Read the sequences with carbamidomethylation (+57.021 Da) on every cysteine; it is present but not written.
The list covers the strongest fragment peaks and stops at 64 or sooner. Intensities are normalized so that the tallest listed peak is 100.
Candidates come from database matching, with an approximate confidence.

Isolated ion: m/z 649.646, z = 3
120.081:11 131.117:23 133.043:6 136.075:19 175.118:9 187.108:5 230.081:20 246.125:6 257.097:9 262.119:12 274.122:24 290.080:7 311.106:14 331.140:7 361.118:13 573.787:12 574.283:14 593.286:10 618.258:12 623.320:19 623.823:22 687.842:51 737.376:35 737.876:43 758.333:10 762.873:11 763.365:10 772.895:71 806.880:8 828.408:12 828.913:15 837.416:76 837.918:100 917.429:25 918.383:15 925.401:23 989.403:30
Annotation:
175.118  y(1) +R
573.787  y(12)^2+
623.320  y(13)^2+ +V
687.842  y(14)^2+ +E
737.376  y(15)^2+ +V
772.895  y(16)^2+ +A
837.416  y(17)^2+ +E
917.429  y(18)^2+ +C
274.122  b(2) +LC
828.408  y(17)-H2O^2+
246.125  a(2)
187.108  int. VS
290.080  int. CE
361.118  int. CEA
133.043  immonium C(cam)
623.823  y(13)^2+ M+1
737.876  y(15)^2+ M+1
828.913  y(17)-H2O^2+ M+1
837.918  y(17)^2+ M+1
Matches: {"LCEAVEVSGEAVGSGGNRR": "90%"}
Modified residues: only the fixed ones | Calculated monoisotopic mass: 1945.9276 Da | Share of listed intensity explained: 68% | Bonds covered: 8 of 18 | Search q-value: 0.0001 | Species: Toxoplasma gondii | Residues whose order the peaks leave open: S8-R18

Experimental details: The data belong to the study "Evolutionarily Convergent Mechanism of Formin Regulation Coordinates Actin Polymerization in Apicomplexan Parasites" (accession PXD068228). Material from Toxoplasma gondii ME49 was analysed. Conditions of this sample: strain: ME49; extract: in-gel tryptic digest. Proteins were cut into peptides with trypsin. MS instrument: Orbitrap Eclipse.